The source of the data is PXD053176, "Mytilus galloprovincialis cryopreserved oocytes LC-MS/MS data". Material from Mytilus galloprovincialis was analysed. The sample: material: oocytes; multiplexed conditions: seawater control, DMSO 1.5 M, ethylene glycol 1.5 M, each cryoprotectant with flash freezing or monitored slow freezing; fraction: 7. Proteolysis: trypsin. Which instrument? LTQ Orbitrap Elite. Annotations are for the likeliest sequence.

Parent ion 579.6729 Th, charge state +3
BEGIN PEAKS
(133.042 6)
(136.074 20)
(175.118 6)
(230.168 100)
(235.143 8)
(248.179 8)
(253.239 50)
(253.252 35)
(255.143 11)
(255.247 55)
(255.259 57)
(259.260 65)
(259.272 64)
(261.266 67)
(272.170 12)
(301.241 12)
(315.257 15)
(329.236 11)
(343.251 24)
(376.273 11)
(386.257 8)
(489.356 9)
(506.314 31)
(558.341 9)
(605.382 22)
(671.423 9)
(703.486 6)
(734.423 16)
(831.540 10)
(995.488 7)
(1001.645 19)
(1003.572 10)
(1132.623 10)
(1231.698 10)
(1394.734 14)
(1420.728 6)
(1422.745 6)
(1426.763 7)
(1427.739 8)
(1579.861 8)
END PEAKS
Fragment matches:
175.118,y1
272.170,y2
1132.623,y7
1231.698,y8
343.251,b1
506.314,b2
605.382,b3
734.423,b4
255.143,y2-NH3
315.257,a1
133.042,immonium C(cam)
136.074,immonium Y
230.168,cleaved tag
Match: (+229.16)-LYVEC(+57.02)TLK(+229.16)PR
Conf.: 0.99
Elemental formula: C73[13C]8H135N17[15N]2O20S | Bonds covered: 6 of 9 | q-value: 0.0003 | Protein: Large ribosomal subunit protein bL36m (MGAL_10B062819, A0A8B6HPP9) | Residues: 99-108 | Taxon: Mytilus galloprovincialis | Precursor neutral mass: 1735.997 Da | Residues whose order the peaks leave open: C5-K8